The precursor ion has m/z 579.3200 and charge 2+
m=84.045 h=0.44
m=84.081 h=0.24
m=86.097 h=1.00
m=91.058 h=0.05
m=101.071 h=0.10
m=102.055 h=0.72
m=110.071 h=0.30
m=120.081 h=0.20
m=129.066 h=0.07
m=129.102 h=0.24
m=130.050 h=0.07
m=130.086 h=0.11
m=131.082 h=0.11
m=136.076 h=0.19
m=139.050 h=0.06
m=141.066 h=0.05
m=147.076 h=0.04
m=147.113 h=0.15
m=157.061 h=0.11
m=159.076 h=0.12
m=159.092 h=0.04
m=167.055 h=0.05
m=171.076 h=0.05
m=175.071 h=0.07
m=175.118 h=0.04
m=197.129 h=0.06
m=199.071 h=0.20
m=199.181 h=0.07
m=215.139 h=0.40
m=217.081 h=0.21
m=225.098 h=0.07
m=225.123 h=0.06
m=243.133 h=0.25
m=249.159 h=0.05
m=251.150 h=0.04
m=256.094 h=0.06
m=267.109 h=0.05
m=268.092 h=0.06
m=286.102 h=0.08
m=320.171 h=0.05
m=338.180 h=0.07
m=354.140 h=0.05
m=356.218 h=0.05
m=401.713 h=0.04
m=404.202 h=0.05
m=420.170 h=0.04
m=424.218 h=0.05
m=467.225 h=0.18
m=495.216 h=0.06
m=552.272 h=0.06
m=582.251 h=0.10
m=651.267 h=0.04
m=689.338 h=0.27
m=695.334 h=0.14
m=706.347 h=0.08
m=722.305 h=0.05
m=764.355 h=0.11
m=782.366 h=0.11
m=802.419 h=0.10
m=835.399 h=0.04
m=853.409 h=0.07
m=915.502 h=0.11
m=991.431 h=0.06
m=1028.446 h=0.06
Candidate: EIIIHQNYK (prob. 99%)
PTMs: none
Molecular formula: C53H84N14O15
Error: +1.2 ppm
Protein match: Plasma kallikrein (KLKB1, P03952)
Organism: Homo sapiens
Neutral mass: 1156.625 Da
What each peak is: 147.113 [y1]; 424.218 [y3]; 552.272 [y4]; 689.338 [y5]; 802.419 [y6]; 401.713 [y6^2]; 915.502 [y7]; 243.133 [b2]; 356.218 [b3]; 129.102 [y1-H2O]; 130.086 [y1-NH3]; 225.123 [b2-H2O]; 102.055 [a1]; 215.139 [a2]; 251.150 [int(IH)]; 84.045 [Imm-E-H2O]; 84.081 [Imm-K-NH3]; 86.097 [Imm-L/I]; 101.071 [Imm-Q]; 110.071 [Imm-H]; 136.076 [Imm-Y]

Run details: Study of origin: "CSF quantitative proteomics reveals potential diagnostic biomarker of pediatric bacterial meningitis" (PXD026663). The sample material stems from Homo sapiens. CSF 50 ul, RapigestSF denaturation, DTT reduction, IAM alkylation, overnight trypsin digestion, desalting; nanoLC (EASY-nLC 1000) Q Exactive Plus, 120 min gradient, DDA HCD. Sample conditions: material: cerebrospinal fluid. Protease used: trypsin. Multiply charged fragments may be listed at their singly charged m/z, since the data were charge-deconvoluted.